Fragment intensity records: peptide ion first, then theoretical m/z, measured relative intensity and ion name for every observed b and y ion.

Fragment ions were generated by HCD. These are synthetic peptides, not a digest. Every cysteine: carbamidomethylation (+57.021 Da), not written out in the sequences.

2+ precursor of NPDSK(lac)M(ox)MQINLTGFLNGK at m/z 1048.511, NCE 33
```text
147.113	7632 y1
204.134	4868 y2
212.103	6997 b2
318.177	10000 y3
414.162	1815 b4
431.261	5410 y4
578.330	1902 y5
635.351	4792 y6
736.399	3496 y7
885.450	2424 y15++
963.526	2935 y9
1360.624	5820 b11
1461.671	5283 b12
```

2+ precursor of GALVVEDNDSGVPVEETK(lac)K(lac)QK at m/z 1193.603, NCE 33
```text
242.150	3208 b3
341.218	2498 b4
475.287	1302 y3
675.404	963 y4
776.451	1547 y5
905.494	821 y6
1034.536	1479 y7
1230.658	10000 y9
1702.849	760 y14
```

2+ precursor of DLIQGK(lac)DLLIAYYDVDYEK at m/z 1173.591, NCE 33
```text
147.113	3162 y1
229.118	8936 b2
276.155	1846 y2
342.202	5132 b3
439.219	3777 y3
470.261	1790 b4
527.282	2024 b5
554.246	5537 y4
653.314	3103 y5
727.398	1595 b6
768.341	3696 y6
842.425	1827 b7
931.404	3054 y7
955.509	2539 b8
1068.594	1774 b9
1094.468	4688 y8
1165.505	10000 y9
1278.589	4895 y10
1391.673	2488 y11
```

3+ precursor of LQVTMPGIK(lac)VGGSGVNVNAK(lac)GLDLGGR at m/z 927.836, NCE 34
```text
175.119	10000 y1
242.150	7432 b2
289.162	2469 y3
341.218	2998 b3
402.246	4834 y4
442.266	1787 b4
517.273	3489 y5
687.378	4963 y7
721.392	2710 y14++
958.532	2168 y9
1072.575	5176 y10
1171.643	2286 y11
1285.686	4866 y12
1642.851	2637 y17
```

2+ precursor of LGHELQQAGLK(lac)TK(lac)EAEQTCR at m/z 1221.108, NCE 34
```text
175.119	2898 y1
308.172	9390 b3
437.214	10000 b4
550.298	6597 b5
678.357	3713 b6
806.416	2532 b7
877.453	3345 b8
934.474	1965 b9
1047.558	1400 b10
1564.764	1946 y12
```

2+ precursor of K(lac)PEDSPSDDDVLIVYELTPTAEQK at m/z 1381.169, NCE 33
```text
147.113	636 y1
275.171	1085 y2
298.176	2283 b2
427.219	3623 b3
542.246	2278 b4
629.278	2206 b5
673.352	10000 y6
774.399	4385 y7
887.483	1792 y8
928.389	860 b8
1016.526	1633 y9
1158.443	950 b10
1179.565	3250 b21++
1179.589	3250 y10
1257.512	1146 b11
1278.658	3003 y11
1370.596	1271 b12
1391.742	1144 y12
```

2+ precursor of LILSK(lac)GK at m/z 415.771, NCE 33
```text
147.113	782 y1
204.134	2496 y2
227.175	2161 b2
404.250	4341 y3
491.282	5742 y4
604.366	10000 y5
717.451	1287 y6
```

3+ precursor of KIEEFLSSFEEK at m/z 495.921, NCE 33
```text
147.113	2539 y1
242.186	514 b2
276.155	3113 y2
320.153	255 y5++
371.229	457 b3
405.198	1305 y3
500.271	2452 b4
552.266	3042 y4
639.298	3726 y5
647.340	6074 b5
670.324	292 b11++
726.330	10000 y6
760.424	1159 b6
839.415	674 y7
```

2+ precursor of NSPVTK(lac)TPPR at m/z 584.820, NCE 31
```text
175.119	949 y1
202.082	3003 b2
272.172	500 y2
299.135	630 b3
335.698	101 y5++
369.224	4771 y3
386.222	1349 y6++
398.203	147 b4
435.756	74 y7++
470.272	3049 y4
484.282	10000 y8++
499.251	197 b5
527.798	417 y9++
670.388	1683 y5
699.367	34 b6
771.436	6768 y6
800.415	70 b7
870.504	1738 y7
967.557	5527 y8
1054.589	89 y9
```